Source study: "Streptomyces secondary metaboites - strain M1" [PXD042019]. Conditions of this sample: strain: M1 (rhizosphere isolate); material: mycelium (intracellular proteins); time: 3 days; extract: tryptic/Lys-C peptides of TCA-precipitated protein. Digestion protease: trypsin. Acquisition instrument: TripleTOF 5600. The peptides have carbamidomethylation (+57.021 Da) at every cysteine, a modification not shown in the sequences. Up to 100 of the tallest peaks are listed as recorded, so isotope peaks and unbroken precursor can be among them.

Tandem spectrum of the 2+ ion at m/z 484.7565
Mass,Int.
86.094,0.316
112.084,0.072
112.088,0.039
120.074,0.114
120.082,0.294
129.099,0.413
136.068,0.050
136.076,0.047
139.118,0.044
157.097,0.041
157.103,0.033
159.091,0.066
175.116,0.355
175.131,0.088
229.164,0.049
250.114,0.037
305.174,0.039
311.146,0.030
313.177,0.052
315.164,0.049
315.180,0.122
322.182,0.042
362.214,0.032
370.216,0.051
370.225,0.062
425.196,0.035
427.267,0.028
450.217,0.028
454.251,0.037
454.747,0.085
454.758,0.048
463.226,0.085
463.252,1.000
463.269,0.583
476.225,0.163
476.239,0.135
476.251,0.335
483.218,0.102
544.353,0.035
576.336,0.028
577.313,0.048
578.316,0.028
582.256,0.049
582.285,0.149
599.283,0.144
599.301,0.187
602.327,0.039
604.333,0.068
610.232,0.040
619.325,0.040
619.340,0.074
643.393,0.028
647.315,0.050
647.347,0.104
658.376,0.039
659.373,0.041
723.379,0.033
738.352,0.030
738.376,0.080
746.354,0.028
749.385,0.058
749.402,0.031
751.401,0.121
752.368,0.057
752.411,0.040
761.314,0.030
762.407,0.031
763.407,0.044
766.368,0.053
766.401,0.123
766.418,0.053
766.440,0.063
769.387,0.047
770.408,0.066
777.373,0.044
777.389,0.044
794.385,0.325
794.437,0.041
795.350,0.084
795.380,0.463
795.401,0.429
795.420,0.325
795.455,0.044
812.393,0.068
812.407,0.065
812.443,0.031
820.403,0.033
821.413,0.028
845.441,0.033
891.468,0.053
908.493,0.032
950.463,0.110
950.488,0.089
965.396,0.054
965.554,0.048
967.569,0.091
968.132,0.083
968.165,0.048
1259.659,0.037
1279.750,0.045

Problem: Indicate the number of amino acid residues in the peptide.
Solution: Residue count: 7.

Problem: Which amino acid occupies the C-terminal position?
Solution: R = arginine.

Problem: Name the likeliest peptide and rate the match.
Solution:
1) [Carbamyl]-IGRNYFR, probability 85%

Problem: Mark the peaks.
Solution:
86.094 → imm. L/I
112.084 → imm. R-17
120.082 → imm. F
129.099 → a1
136.076 → imm. Y
157.097 → b1
175.116 → y1
315.164 → b5-18^2
322.182 → y2
370.216 → b3
476.239 → precursor-17^2
582.256 → y4-17
599.301 → y4
619.325 → a5
647.315 → b5
738.376 → y5-17
777.373 → b6-17
794.385 → b6
795.380 → y6-17
812.407 → y6

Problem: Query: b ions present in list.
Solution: b1, b3, b5 and b6.

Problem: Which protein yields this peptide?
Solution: NAD-dependent glyceraldehyde-3-phosphate dehydrogenase (EC) (SGL43_04840, A0ABN8VAE4), residues 13 to 19 (other genes whose proteins hold it: 1).